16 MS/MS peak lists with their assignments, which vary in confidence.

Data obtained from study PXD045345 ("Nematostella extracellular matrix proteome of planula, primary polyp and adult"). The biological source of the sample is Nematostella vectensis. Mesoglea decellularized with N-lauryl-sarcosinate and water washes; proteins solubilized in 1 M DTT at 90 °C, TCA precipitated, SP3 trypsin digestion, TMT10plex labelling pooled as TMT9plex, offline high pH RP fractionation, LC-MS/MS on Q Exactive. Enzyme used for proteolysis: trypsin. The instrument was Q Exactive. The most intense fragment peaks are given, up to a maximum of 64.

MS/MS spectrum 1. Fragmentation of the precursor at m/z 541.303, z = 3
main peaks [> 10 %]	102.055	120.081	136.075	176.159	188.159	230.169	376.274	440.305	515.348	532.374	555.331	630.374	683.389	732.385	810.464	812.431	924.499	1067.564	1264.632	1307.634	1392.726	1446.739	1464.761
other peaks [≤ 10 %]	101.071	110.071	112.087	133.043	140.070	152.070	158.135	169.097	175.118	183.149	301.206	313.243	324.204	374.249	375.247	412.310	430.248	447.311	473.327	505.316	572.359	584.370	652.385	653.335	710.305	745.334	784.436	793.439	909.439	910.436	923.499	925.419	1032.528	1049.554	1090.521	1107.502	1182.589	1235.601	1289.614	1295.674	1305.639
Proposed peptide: (+229.16)-PLDQEYDRK(+229.16) (confidence 99%)
Fragment matches:
- 101.071: immonium Q
- 102.055: immonium E
- 112.087: immonium R-NH3
- 136.075: immonium Y
- 230.169: whole tag
- 324.204: y3++
- 376.274: y1
- 412.310: a2
- 440.305: b2
- 515.348: y2-NH3
- 532.374: y2
- 555.331: b3
- 630.374: y3-NH3
- 683.389: b4
- 784.436: a5
- 793.439: y4-NH3
- 810.464: y4
- 812.431: b5
- 1049.554: y6-H2O
- 1067.564: y6
- 1090.521: b7
- 1182.589: y7
- 1295.674: y8

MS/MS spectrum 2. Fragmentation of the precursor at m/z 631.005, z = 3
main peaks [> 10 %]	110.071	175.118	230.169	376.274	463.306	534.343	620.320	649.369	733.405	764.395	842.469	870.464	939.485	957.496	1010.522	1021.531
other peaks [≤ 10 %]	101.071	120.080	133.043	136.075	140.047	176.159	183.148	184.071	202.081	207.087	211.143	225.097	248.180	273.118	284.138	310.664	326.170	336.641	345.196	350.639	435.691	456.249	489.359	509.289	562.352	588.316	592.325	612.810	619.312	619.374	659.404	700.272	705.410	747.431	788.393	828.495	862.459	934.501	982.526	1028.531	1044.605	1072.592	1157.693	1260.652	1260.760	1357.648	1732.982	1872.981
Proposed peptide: (+229.16)-DFQIHSAVN(+0.98)DASK(+229.16) (confidence 99%)
Fragment matches:
- 101.071: immonium Q
- 110.071: immonium H
- 120.080: immonium F
- 207.087: internal HS-H2O
- 225.097: internal HS
- 230.169: whole tag
- 345.196: b1
- 376.274: y1
- 463.306: y2
- 534.343: y3
- 592.325: a3
- 612.810: b9-H2O++
- 620.320: b3
- 649.369: y4
- 705.410: a4
- 733.405: b4
- 764.395: y5
- 842.469: a5
- 870.464: b5
- 934.501: y7
- 939.485: b6-H2O
- 957.496: b6
- 1010.522: b7-H2O
- 1021.531: y8
- 1028.531: b7
- 1357.648: b10

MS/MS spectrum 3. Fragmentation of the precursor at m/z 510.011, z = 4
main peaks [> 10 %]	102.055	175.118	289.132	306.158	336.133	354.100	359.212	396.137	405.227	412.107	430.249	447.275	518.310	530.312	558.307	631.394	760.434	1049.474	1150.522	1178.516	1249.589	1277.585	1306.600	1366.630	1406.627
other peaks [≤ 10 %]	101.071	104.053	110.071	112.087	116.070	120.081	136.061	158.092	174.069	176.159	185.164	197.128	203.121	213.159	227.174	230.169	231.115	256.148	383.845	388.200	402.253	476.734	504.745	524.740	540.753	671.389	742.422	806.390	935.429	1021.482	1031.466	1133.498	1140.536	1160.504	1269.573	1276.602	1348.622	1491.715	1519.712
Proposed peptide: (+229.16)-EAQIPENEVELLVMR with a calcium ion in place of two protons (+37.947 Da) (unlocalised) (confidence 90%)
Fragment matches:
- 101.071: immonium Q
- 102.055: immonium E
- 104.053: immonium M
- 112.087: immonium R-NH3
- 158.092: y1-NH3
- 175.118: y1
- 185.164: internal LV-CO
- 203.121: internal VM-CO
- 213.159: internal LV
- 227.174: internal LL
- 230.169: whole tag
- 231.115: internal VM
- 289.132: y2-NH3
- 306.158: y2
- 359.212: b1
- 388.200: y3-NH3
- 402.253: a2
- 405.227: y3
- 430.249: b2
- 518.310: y4
- 530.312: a3
- 558.307: b3
- 631.394: y5
- 671.389: b4
- 742.422: y6-H2O
- 760.434: y6
- 935.429: b6
- 1021.482: a7
- 1031.466: b7-H2O
- 1049.474: b7
- 1150.522: a8
- 1160.504: b8-H2O
- 1178.516: b8
- 1249.589: a9
- 1269.573: y10
- 1277.585: b9
- 1348.622: y11-H2O
- 1366.630: y11
- 1406.627: b10
- 1491.715: a11
- 1519.712: b11

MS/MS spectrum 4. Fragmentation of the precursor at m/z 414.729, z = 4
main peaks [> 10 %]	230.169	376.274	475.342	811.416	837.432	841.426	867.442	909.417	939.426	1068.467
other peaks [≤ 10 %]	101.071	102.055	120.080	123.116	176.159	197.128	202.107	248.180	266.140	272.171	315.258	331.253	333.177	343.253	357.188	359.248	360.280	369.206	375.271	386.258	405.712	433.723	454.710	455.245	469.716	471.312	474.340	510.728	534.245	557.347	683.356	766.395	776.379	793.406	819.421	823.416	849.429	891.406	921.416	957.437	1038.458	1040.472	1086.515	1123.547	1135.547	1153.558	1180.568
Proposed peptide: (+229.16)-IQVSEDEIVK(+229.16), carrying a calcium ion in place of two protons (+37.947 Da) at an undetermined site (confidence 90%)
Fragment matches:
- 101.071: immonium Q
- 102.055: immonium E
- 230.169: whole tag
- 315.258: a1
- 343.253: b1
- 359.248: y1-NH3
- 376.274: y1
- 471.312: b2
- 475.342: y2
- 921.416: b6-H2O
- 939.426: b6
- 1040.472: a7
- 1068.467: b7
- 1086.515: y7

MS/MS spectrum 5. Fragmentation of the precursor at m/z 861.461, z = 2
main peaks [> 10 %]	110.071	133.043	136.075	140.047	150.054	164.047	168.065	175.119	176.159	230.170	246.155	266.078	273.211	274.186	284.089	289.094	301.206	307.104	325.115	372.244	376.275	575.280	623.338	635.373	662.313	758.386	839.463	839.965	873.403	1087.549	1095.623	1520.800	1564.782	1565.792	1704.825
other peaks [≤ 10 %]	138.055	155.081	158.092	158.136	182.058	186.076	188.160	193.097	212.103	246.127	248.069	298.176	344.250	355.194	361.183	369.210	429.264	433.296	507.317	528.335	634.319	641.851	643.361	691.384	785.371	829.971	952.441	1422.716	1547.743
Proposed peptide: (+229.16)-AAGVDDTLDQMK(+229.16) (confidence 99%)
Fragment matches:
- 230.170: whole tag
- 273.211: a1
- 301.206: b1
- 344.250: a2
- 372.244: b2
- 376.275: y1
- 429.264: b3
- 507.317: y2
- 528.335: b4
- 635.373: y3
- 643.361: b5
- 758.386: b6
- 1087.549: b9

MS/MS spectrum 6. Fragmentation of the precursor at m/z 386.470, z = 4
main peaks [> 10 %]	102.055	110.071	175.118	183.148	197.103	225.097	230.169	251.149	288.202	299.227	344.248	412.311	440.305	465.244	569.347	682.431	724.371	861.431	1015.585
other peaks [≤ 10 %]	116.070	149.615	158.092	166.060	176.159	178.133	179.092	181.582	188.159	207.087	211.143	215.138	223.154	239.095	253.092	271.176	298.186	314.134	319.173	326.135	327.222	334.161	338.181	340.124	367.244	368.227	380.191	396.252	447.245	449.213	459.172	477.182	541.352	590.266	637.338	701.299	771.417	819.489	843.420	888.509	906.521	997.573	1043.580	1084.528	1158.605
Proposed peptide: (+229.16)-PIELHSHDPIR (confidence 99%)
Fragment matches:
- 102.055: immonium E
- 110.071: immonium H
- 158.092: y1-NH3
- 175.118: y1
- 183.148: internal PI-CO
- 197.103: internal HS-CO
- 207.087: internal HS-H2O
- 211.143: internal PI
- 223.154: internal LH-CO
- 225.097: internal HS
- 230.169: whole tag
- 251.149: internal LH
- 253.092: internal HD
- 271.176: y2-NH3
- 288.202: y2
- 299.227: a1
- 319.173: y5++
- 327.222: b1
- 338.181: internal LHS
- 340.124: internal SHD
- 367.244: y3-H2O
- 368.227: y3-NH3
- 380.191: internal ELH
- 412.311: a2
- 440.305: b2
- 477.182: internal HSHD
- 541.352: a3
- 569.347: b3
- 637.338: y5
- 682.431: b4
- 724.371: y6
- 819.489: b5
- 843.420: y7-H2O
- 861.431: y7
- 888.509: b6-H2O
- 906.521: b6
- 1015.585: a7
- 1043.580: b7
- 1158.605: b8

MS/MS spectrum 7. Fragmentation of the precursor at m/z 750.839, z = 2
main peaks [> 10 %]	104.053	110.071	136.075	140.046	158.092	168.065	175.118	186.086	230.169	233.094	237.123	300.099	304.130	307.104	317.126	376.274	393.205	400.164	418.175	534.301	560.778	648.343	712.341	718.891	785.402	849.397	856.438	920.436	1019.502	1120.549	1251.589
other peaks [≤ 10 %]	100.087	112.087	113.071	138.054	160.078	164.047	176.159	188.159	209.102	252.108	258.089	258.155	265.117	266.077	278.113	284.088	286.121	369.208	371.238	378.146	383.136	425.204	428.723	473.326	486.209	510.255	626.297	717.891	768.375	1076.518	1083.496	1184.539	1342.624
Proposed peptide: NAMTYAHNYLM(+15.99)R (confidence 99%)
Fragment matches:
- 104.053: immonium M
- 110.071: immonium H
- 112.087: immonium R-NH3
- 136.075: immonium Y
- 158.092: a2
- 175.118: y1
- 186.086: b2
- 258.155: y2-CH4SO
- 286.121: internal AMT-H2O
- 300.099: b3-NH3
- 304.130: internal AMT
- 317.126: b3
- 371.238: y3-CH4SO
- 393.205: y6-CH4SO++
- 400.164: b4-H2O
- 418.175: b4
- 425.204: y6++
- 486.209: internal YAHN
- 534.301: y4-CH4SO
- 648.343: y5-CH4SO
- 712.341: y5
- 785.402: y6-CH4SO
- 849.397: y6
- 856.438: y7-CH4SO
- 920.436: y7
- 1019.502: y8-CH4SO
- 1083.496: y8
- 1120.549: y9-CH4SO
- 1184.539: y9
- 1251.589: y10-CH4SO

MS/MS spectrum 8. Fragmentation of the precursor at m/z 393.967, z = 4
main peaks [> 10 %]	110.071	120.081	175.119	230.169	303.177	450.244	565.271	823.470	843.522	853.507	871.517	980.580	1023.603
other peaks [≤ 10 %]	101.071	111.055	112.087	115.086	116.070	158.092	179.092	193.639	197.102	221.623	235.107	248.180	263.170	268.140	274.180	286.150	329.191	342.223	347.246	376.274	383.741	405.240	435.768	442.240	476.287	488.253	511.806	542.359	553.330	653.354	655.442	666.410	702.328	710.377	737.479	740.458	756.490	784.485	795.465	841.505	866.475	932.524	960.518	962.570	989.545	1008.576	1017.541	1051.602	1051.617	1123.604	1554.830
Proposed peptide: (+229.16)-RPSLTSHDFQR (confidence 99%)
Fragment matches:
- 101.071: immonium Q
- 110.071: immonium H
- 112.087: immonium R-NH3
- 120.081: immonium F
- 158.092: y1-NH3
- 175.119: y1
- 193.639: b1++
- 230.169: whole tag
- 286.150: y2-NH3
- 303.177: y2
- 342.223: b4++
- 383.741: b5-H2O++
- 450.244: y3
- 542.359: a3
- 553.330: b3-NH3
- 565.271: y4
- 666.410: b4-NH3
- 702.328: y5
- 756.490: a5
- 784.485: b5
- 843.522: a6
- 853.507: b6-H2O
- 871.517: b6
- 980.580: a7
- 1008.576: b7
- 1123.604: b8

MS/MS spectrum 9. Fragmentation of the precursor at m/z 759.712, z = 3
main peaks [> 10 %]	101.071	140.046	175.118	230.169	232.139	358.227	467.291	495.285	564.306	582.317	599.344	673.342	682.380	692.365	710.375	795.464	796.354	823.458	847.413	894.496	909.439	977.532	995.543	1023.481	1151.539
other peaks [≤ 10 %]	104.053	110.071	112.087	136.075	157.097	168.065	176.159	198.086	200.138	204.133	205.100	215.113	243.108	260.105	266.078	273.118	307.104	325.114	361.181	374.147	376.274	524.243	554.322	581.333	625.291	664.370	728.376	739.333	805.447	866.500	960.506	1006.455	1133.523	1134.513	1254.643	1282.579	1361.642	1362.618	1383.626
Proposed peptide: (+229.16)-QHSQLATMQNLGNTYEGR (confidence 99%)
Fragment matches:
- 101.071: immonium Q
- 104.053: immonium M
- 110.071: immonium H
- 112.087: immonium R-NH3
- 136.075: immonium Y
- 175.118: y1
- 215.113: y2-NH3
- 230.169: whole tag
- 232.139: y2
- 243.108: internal QN
- 260.105: internal MQ
- 273.118: internal GNT
- 358.227: b1
- 361.181: y3
- 374.147: internal MQN
- 467.291: a2
- 495.285: b2
- 524.243: y4
- 554.322: a3
- 564.306: b3-H2O
- 582.317: b3
- 625.291: y5
- 682.380: a4
- 692.365: b4-H2O
- 710.375: b4
- 739.333: y6
- 795.464: a5
- 796.354: y7
- 805.447: b5-H2O
- 823.458: b5
- 866.500: a6
- 894.496: b6
- 909.439: y8
- 977.532: b7-H2O
- 995.543: b7
- 1006.455: y9-NH3
- 1023.481: y9
- 1133.523: y10-H2O
- 1134.513: y10-NH3
- 1151.539: y10
- 1254.643: b9
- 1282.579: y11
- 1383.626: y12

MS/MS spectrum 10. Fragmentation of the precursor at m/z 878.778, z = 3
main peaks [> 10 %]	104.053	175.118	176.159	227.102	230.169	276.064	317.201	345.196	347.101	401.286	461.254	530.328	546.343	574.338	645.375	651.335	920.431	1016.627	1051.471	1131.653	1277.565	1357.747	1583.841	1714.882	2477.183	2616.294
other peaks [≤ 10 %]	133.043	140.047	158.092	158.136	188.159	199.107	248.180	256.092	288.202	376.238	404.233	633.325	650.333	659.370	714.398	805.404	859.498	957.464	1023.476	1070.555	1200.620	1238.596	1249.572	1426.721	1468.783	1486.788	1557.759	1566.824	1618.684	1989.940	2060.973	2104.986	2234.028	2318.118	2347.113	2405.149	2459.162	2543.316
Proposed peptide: (+229.16)-SSGIAC(+57.02)DMPEPEDK(+229.16)EELIR (confidence 99%)
Fragment matches:
- 104.053: immonium M
- 133.043: immonium C(cam)
- 158.092: y1-NH3
- 175.118: y1
- 199.107: internal PE-CO
- 227.102: internal PE
- 230.169: whole tag
- 276.064: internal C(+57.02)D
- 288.202: y2
- 317.201: b1
- 347.101: internal AC(+57.02)D
- 376.238: a2
- 401.286: y3
- 404.233: b2
- 461.254: b3
- 530.328: y4
- 546.343: a4
- 574.338: b4
- 645.375: b5
- 659.370: y5
- 805.404: b6
- 920.431: b7
- 957.464: internal PEDK(+229.16)EE
- 1016.627: y6
- 1023.476: a8
- 1051.471: b8
- 1131.653: y7
- 1249.572: a10
- 1277.565: b10
- 1357.747: y9
- 1468.783: y10-H2O
- 1486.788: y10
- 1566.824: y11-NH3
- 1583.841: y11
- 1618.684: b13
- 1714.882: y12
- 1989.940: y14
- 2060.973: y15
- 2104.986: b15
- 2234.028: b16
- 2318.118: y18
- 2347.113: b17

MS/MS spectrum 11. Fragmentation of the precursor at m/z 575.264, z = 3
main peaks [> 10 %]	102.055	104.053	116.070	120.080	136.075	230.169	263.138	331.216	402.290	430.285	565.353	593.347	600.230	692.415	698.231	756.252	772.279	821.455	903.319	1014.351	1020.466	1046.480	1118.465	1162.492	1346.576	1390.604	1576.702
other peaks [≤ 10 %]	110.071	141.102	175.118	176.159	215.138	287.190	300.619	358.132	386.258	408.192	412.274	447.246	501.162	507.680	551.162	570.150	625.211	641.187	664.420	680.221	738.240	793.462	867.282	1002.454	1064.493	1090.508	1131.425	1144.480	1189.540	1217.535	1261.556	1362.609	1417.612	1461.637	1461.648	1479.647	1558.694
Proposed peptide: (+229.16)-TVYVEMGDVEAPF with a calcium ion in place of two protons (+37.947 Da) (unlocalised) (confidence 90%)
Fragment matches:
- 102.055: immonium E
- 104.053: immonium M
- 120.080: immonium F
- 136.075: immonium Y
- 230.169: whole tag
- 263.138: y2
- 331.216: b1
- 402.290: a2
- 412.274: b2-H2O
- 430.285: b2
- 501.162: y4
- 565.353: a3
- 593.347: b3
- 600.230: y5
- 664.420: a4
- 692.415: b4
- 772.279: y7
- 793.462: a5
- 821.455: b5
- 903.319: y8
- 1014.351: y9-H2O
- 1131.425: y10
- 1362.609: a10
- 1390.604: b10
- 1461.648: b11
- 1558.694: b12

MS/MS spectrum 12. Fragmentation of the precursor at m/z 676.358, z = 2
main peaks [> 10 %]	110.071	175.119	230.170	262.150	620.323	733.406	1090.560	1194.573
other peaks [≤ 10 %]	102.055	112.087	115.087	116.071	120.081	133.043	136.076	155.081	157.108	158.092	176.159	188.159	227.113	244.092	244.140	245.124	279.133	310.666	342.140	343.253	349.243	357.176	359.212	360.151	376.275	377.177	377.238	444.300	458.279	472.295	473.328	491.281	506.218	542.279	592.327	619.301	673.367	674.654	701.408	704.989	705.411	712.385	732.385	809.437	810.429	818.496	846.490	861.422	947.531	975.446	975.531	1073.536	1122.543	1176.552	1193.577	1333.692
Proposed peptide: (+229.16)-FNEIIEN(+0.98)SR (confidence 99%)
Fragment matches:
- 102.055: immonium E
- 112.087: immonium R-NH3
- 120.081: immonium F
- 157.108: y1-H2O
- 158.092: y1-NH3
- 175.119: y1
- 230.170: whole tag
- 244.092: internal NE
- 244.140: y2-H2O
- 245.124: y2-NH3
- 262.150: y2
- 349.243: a1
- 357.176: internal NEI
- 360.151: y3-NH3
- 377.177: y3
- 377.238: b1
- 491.281: b2
- 506.218: y4
- 592.327: a3
- 619.301: y5
- 620.323: b3
- 705.411: a4
- 732.385: y6
- 733.406: b4
- 818.496: a5
- 846.490: b5
- 861.422: y7
- 947.531: a6
- 975.531: b6
- 1073.536: b7-NH3
- 1090.560: b7

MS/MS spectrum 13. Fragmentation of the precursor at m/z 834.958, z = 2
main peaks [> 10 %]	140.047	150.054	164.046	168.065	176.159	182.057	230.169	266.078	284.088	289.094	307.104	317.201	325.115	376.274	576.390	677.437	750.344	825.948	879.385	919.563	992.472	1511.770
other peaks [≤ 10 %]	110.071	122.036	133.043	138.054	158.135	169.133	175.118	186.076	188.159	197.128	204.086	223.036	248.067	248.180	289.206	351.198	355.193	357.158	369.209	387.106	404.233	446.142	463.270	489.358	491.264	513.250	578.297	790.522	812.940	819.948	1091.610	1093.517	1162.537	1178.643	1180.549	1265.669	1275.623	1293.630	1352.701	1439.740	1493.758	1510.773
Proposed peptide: (+229.16)-SSSSGDELTSLK(+229.16) (confidence 99%)
Fragment matches:
- 230.169: whole tag
- 289.206: a1
- 317.201: b1
- 376.274: y1
- 404.233: b2
- 463.270: a3
- 489.358: y2
- 491.264: b3
- 576.390: y3
- 578.297: b4
- 677.437: y4
- 750.344: b6
- 790.522: y5
- 825.948: parent-H2O++
- 879.385: b7
- 919.563: y6
- 992.472: b8
- 1091.610: y8
- 1093.517: b9
- 1162.537: b10-H2O
- 1178.643: y9
- 1180.549: b10
- 1265.669: y10
- 1275.623: b11-H2O
- 1293.630: b11
- 1352.701: y11

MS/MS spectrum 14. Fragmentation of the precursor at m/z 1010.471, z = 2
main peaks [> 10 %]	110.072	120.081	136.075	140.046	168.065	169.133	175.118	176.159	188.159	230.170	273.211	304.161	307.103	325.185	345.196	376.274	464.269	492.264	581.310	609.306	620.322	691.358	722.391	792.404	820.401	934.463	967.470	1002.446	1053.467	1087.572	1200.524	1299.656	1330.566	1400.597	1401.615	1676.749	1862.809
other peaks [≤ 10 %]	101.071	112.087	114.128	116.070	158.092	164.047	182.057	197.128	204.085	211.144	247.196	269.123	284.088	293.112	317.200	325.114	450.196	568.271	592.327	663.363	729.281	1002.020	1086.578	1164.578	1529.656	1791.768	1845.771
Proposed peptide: (+229.16)-DFQAEFPVQ(+0.98)C(+57.02)TYER (confidence 65%)
Fragment matches:
- 101.071: immonium Q
- 112.087: immonium R-NH3
- 120.081: immonium F
- 136.075: immonium Y
- 158.092: y1-NH3
- 169.133: internal PV-CO
- 175.118: y1
- 197.128: internal PV
- 230.170: whole tag
- 293.112: internal YE
- 304.161: y2
- 317.200: a1
- 345.196: b1
- 450.196: y3-NH3
- 464.269: a2
- 492.264: b2
- 568.271: y4
- 592.327: a3
- 620.322: b3
- 663.363: a4
- 691.358: b4
- 792.404: a5
- 820.401: b5
- 967.470: b6
- 1053.467: y8
- 1200.524: y9

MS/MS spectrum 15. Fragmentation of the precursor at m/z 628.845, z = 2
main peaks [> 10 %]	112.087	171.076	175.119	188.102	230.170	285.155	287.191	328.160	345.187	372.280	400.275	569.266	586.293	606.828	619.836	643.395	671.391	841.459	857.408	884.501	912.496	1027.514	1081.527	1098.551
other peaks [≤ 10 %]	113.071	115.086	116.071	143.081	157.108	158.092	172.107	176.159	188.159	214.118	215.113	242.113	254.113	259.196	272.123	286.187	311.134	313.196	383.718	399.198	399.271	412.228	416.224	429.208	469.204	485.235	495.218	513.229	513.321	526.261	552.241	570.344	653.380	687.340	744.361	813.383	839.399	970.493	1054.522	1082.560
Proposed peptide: (+229.16)-GLP(+15.99)GTP(+15.99)GAP(+15.99)GR (confidence 75%)
Fragment matches:
- 112.087: immonium R-NH3
- 143.081: internal P(+15.99)G-CO
- 157.108: y1-H2O
- 158.092: y1-NH3
- 171.076: internal P(+15.99)G
- 175.119: y1
- 215.113: y2-NH3
- 230.170: whole tag
- 242.113: internal P(+15.99)GA
- 254.113: internal P(+15.99)GT-H2O
- 259.196: a1
- 272.123: internal P(+15.99)GT
- 287.191: b1
- 328.160: y3-NH3
- 345.187: y3
- 372.280: a2
- 399.198: y4-NH3
- 400.275: b2
- 416.224: y4
- 429.208: y9++
- 513.229: internal P(+15.99)GTP(+15.99)GA
- 513.321: b3
- 569.266: y6-NH3
- 570.344: b4
- 586.293: y6
- 619.836: parent-H2O++
- 643.395: a5
- 653.380: b5-H2O
- 671.391: b5
- 687.340: y7
- 744.361: y8
- 839.399: y9-H2O
- 841.459: b7
- 857.408: y9
- 884.501: a8
- 912.496: b8
- 970.493: y10
- 1082.560: b10

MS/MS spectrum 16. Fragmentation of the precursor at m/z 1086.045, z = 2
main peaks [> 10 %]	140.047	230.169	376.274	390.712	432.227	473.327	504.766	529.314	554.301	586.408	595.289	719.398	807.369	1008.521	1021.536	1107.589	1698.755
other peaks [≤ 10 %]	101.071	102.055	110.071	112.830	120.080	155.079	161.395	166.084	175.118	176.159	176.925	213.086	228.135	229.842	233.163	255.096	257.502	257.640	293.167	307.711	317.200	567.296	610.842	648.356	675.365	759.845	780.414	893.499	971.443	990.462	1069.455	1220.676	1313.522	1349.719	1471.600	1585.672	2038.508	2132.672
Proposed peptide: (+229.16)-SDYPDFDEDTGILPK(+229.16) picked at isotope +1 (confidence 90%)
Fragment matches:
- 102.055: immonium E
- 120.080: immonium F
- 230.169: whole tag
- 317.200: b1
- 376.274: y1
- 432.227: b2
- 473.327: y2
- 567.296: a3
- 586.408: y3
- 595.289: b3
- 807.369: b5
- 1069.455: b7
- 1313.522: b9
- 1471.600: b11